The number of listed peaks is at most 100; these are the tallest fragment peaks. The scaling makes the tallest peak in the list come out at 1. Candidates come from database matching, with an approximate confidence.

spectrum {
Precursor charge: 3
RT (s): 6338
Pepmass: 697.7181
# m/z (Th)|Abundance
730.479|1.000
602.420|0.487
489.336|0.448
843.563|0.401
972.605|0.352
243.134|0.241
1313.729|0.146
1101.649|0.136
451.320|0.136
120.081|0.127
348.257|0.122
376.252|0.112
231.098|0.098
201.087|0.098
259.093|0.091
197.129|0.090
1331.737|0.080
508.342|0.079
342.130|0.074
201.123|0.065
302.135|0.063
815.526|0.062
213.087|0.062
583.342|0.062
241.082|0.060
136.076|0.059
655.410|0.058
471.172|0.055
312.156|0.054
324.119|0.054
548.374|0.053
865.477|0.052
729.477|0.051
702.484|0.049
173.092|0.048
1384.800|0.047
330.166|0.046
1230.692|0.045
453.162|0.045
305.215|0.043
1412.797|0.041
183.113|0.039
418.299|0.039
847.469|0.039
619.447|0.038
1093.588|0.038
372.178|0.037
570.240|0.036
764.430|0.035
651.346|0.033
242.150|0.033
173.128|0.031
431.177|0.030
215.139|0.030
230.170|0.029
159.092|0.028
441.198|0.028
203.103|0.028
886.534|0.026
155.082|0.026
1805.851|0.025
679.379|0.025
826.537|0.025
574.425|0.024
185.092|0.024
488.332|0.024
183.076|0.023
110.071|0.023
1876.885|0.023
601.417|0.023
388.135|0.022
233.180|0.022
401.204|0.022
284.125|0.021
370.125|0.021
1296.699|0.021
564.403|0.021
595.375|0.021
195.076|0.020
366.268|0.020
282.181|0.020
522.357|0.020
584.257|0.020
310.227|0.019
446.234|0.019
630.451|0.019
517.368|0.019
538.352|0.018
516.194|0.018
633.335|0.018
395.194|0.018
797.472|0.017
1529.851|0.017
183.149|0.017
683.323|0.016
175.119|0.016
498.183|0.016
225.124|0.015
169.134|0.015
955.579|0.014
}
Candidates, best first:
#1 [+304.2071]-ALLQIEEETVVTEAEL [confident]
PTMs: a TMTpro tag on the N-terminus; Elemental formula: C86[13C]7H156N18[15N]2O33; Share of listed intensity explained: 69%; Protein: LIM domain 7 (Lmo7, A0ABK0LVK8)
Peaks accounted for: 376.252 [b1], 489.336 [b2], 602.420 [b3], 730.479 [b4], 843.563 [b5], 972.605 [b6], 1101.649 [b7], 1230.692 [b8], 1331.737 [b9], 243.134 [y2-H2O], 826.537 [b5-NH3], 955.579 [b6-NH3], 1313.729 [b9-H2O], 1412.797 [b10-H2O], 348.257 [a1], 574.425 [a3], 702.484 [a4], 173.092 [int(EA-CO)], 173.128 [int(TV-CO)], 183.076 [int(EA-H2O)], 183.113 [int(TV-H2O)], 201.087 [int(EA)], 201.123 [int(TV)], 203.103 [int(ET-CO)], 213.087 [int(ET-H2O)], 231.098 [int(ET)], 241.082 [int(EE-H2O)], 242.150 [int(LQ)], 259.093 [int(EE)], 284.125 [int(TEA-H2O)], 302.135 [int(TEA)], 312.156 [int(ETV-H2O)], 330.166 [int(ETV)], 370.125 [int(EEE-H2O)], 372.178 [int(IEE)], 388.135 [int(EEE)], 401.204 [int(VTEA)], 431.177 [int(TEAE)], 305.215 [whole tag]

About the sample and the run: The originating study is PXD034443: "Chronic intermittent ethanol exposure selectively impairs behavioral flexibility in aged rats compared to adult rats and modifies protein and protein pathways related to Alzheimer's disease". Organism of origin: Rattus norvegicus. The sample: material: hippocampus; time: aged (70 weeks old at start); tmt mix: ethanol gavage and water gavage rats; fraction: 15. The protease used was trypsin. The data come from Q Exactive HF.